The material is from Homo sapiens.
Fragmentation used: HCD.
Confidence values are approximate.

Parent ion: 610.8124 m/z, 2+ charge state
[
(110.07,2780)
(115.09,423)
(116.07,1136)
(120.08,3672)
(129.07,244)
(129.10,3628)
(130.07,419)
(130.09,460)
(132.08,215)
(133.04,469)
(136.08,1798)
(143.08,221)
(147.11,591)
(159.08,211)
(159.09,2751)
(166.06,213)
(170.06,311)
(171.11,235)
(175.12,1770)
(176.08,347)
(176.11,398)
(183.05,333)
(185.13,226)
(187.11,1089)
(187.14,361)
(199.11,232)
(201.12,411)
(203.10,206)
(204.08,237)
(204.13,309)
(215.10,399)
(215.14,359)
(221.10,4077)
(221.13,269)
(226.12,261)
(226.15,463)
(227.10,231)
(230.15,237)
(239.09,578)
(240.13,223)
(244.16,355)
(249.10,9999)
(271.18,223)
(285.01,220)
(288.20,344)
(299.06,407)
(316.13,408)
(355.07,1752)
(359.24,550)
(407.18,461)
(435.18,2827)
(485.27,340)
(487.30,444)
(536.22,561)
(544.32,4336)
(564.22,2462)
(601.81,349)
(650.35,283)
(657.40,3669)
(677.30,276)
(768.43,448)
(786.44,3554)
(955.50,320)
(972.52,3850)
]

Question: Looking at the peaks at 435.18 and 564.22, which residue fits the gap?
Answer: The two peaks differ by 129.04; this matches glutamate (E), residue mass 129.04.

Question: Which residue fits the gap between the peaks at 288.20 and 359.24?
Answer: For a gap of 71.04, the match is alanine (A), with residue mass 71.04.

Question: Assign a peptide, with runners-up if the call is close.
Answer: (-17.03)-QHWELGQALR [very high]

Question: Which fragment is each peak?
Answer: 175.12 -> y1 | 288.20 -> y2 | 359.24 -> y3 | 487.30 -> y4 | 544.32 -> y5 | 657.40 -> y6 | 786.44 -> y7 | 972.52 -> y8 | 249.10 -> b2 | 435.18 -> b3 | 564.22 -> b4 | 677.30 -> b5 | 271.18 -> y2-NH3 | 768.43 -> y7-H2O | 955.50 -> y8-NH3 | 221.10 -> a2 | 407.18 -> a3 | 536.22 -> a4 | 601.81 -> precursor-H2O++ | 171.11 -> int LG | 185.13 -> int AL | 316.13 -> int WE | 110.07 -> immonium H | 159.09 -> immonium W

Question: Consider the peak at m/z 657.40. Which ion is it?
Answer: The peak at m/z 657.40 belongs to y6, i.e. the last 6 residues (LGQALR), charge 1+.

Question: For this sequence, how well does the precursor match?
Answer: Theoretical m/z 610.8122; mass error +0.4 ppm.

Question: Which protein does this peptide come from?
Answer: Lysosomal acid phosphatase (ACP2, P11117), residues 75 to 84.

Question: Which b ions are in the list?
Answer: b2, b3, b4 and b5.